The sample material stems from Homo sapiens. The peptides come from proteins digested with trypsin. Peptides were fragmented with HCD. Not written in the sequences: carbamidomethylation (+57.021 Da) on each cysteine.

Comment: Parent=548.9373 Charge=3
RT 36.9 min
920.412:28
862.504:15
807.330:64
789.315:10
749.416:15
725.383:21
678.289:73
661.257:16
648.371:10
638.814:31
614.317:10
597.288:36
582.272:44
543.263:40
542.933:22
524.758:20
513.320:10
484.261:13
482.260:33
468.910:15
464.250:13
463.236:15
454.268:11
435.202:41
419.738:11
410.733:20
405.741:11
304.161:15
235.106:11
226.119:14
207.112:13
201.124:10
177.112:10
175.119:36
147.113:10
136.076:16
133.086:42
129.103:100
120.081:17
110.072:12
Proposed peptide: (pyro)-QEKIDKLEQDMER
Assignment confidence: 0.99
Mods: cyclisation to pyroglutamate on the N-terminus
Theoretical neutral mass: 1643.7825 Da
Matched intensity: 64%
Peak labels: 175.119: y1 | 304.161: y2 | 410.733: b7-H2O^2+ | 419.738: b7^2+ | 435.202: y3 | 454.268: a4 | 464.250: b4-H2O | 468.910: y11^3+ | 482.260: b4 | 484.261: b8^2+ | 524.758: y8^2+ | 542.933: parent-H2O^3+ | 543.263: parent-NH3^3+ | 582.272: y9^2+ | 597.288: b5 | 638.814: y10^2+ | 661.257: y5-NH3 | 678.289: y5 | 725.383: b6 | 789.315: y6-H2O | 807.330: y6 | 920.412: y7